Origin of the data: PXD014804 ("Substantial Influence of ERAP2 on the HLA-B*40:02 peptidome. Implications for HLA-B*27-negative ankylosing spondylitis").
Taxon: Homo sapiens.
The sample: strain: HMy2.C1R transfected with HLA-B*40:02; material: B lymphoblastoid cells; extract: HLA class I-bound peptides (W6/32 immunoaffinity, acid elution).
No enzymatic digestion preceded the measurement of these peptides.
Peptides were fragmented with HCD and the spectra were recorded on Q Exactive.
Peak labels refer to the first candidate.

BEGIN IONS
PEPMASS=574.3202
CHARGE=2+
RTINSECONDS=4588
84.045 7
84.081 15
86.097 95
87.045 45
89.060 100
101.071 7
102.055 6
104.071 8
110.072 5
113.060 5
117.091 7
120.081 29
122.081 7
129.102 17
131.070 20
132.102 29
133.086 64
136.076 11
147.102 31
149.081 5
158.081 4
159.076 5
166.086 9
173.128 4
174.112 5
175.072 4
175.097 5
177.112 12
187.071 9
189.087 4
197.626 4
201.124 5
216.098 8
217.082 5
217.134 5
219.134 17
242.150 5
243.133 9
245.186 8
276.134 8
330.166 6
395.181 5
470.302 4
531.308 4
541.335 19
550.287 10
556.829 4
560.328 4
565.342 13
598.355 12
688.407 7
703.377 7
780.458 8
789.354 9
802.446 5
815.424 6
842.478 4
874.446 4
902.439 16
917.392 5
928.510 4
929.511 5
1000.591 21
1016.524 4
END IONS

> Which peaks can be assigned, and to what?
m/z 132.102: y1
m/z 219.134: y2
m/z 550.287: y5
m/z 470.302: b4
m/z 598.355: b5
m/z 842.478: b7
m/z 929.511: b8
m/z 201.124: y2-H2O
m/z 84.045: imm. E-H2O
m/z 84.081: imm. K-NH3
m/z 86.097: imm. L/I
m/z 101.071: imm. Q
m/z 102.055: imm. E
m/z 120.081: imm. F

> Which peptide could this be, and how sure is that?
KELVQPFSSL
Est. probability: 0.99

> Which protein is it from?
Dipeptidyl peptidase 9 (DPP9, Q86TI2), residues 336 to 345.

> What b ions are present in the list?
b4, b5, b7 and b8.